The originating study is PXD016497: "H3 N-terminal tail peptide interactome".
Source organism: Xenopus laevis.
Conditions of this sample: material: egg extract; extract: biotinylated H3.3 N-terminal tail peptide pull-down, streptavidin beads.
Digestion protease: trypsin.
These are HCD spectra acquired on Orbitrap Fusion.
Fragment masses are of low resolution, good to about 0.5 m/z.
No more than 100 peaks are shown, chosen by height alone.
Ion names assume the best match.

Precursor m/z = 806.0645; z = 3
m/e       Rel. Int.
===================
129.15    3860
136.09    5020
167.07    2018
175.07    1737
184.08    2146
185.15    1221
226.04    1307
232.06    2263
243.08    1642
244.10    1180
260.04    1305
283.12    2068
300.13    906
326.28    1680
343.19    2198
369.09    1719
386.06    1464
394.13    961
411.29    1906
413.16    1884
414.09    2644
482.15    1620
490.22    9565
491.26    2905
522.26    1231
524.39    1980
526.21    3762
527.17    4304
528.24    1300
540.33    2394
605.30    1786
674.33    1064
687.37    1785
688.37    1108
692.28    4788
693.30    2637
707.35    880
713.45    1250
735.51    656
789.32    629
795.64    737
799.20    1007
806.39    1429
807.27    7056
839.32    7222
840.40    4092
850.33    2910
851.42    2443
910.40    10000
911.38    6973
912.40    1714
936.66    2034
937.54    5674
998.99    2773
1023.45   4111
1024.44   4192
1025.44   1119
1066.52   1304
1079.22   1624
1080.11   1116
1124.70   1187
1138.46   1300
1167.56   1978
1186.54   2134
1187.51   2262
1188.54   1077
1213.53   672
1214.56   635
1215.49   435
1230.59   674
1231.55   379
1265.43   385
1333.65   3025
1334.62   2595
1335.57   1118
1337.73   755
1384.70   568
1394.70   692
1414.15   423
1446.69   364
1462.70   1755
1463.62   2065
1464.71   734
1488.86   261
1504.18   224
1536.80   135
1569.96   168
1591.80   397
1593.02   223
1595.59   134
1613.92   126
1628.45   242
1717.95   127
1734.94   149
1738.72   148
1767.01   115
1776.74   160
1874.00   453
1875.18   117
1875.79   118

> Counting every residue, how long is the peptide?
A total of 21 residues.

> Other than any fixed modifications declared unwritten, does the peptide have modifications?
No, there is none to report.

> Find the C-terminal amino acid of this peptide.
Residue: arginine (R).

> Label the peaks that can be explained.
175.07 → y1+ +R
343.19 → y3+ +PA
490.22 → y4+ +F
605.30 → y5+ +D
692.28 → y6+ +S
839.32 → y7+ +F
910.40 → y8+ +A
1023.45 → y9+ +I
1186.54 → y10+ +Y
1333.65 → y11+ +F
1462.70 → y12+ +E
1079.22 → y19++
260.04 → b2+ +QM
1230.59 → b11+
789.32 → b14++ +YIA
674.33 → y6-H2O+
243.08 → b2-NH3+
300.13 → b3-NH3+
413.16 → b4-H2O+
414.09 → b4-NH3+
526.21 → b5-H2O+
527.17 → b5-NH3+
1213.53 → b11-NH3+
232.06 → a2+
136.09 → imm(Y)
491.26 → y4+ isotope
528.24 → b5-NH3+ isotope
693.30 → y6+ isotope
840.40 → y7+ isotope
911.38 → y8+ isotope
1214.56 → b11-NH3+ isotope
1231.55 → b11+ isotope
1334.62 → y11+ isotope

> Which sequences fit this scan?
QMGNIPANKEFYIAFSDFPAR, 99%

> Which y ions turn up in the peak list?
y1, y3, y4, y5, y6, y7, y8, y9, y10, y11, y12 and y19.

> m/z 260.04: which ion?
Ion: b2+. m/z: 260.04. Corresponds to the first 2 residues (QM), charge 1+.

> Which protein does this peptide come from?
Maternal DNA replication licensing factor mcm6 (mmcm6, Q5FWY4), residues 102 to 122; it is shared, with other genes numbering 1.